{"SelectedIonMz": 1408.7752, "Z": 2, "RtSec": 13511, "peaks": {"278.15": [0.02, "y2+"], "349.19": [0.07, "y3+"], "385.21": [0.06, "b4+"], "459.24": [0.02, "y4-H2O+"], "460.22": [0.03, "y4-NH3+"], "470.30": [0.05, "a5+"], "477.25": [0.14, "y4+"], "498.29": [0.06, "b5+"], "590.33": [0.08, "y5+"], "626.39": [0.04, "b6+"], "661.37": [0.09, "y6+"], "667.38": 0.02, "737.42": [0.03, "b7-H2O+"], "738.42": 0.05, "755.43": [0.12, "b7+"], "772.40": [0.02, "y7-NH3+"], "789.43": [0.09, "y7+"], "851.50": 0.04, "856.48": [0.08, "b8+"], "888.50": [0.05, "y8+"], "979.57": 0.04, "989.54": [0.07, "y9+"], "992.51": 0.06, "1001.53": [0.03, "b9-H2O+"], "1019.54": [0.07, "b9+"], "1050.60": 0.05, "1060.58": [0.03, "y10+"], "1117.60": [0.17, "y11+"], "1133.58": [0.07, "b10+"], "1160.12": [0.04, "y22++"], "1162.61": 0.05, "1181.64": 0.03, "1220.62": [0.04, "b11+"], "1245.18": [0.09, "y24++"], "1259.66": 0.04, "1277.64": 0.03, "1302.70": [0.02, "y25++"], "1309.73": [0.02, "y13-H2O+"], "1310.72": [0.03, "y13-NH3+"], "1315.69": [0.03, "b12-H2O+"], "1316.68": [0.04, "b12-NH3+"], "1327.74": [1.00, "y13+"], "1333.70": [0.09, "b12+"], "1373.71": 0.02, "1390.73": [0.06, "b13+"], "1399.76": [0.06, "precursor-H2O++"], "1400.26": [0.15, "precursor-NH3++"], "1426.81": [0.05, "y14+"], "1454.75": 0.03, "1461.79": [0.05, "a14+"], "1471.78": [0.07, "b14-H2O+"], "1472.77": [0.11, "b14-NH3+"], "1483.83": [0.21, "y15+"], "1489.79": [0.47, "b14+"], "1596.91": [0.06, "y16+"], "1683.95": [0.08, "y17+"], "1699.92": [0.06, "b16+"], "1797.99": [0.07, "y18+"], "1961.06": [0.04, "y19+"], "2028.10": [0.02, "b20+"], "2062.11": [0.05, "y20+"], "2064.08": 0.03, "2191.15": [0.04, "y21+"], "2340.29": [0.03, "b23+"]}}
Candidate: VLN[Deamidated]GLKETYNSLGVPIGATVQAIQAMK
Confidence: 98%
Other candidates: none
Molecular formula: C125H210N32O39S | Calculated monoisotopic mass: 2815.5154 Da | Explained intensity: 90% | Bonds covered: 23 of 26

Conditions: Proteins extracted in 2% SDC with sonication, reduced, alkylated and digested twice with trypsin, desalted on C18 tips; label-free reverse-phase nanoLC (180 min gradient) on a Q Exactive Plus, positive mode, top-10 HCD. Conditions of this sample: organism: Synechococcus; treatment: cyanophage infection. Digested with trypsin. Fragmentation = HCD.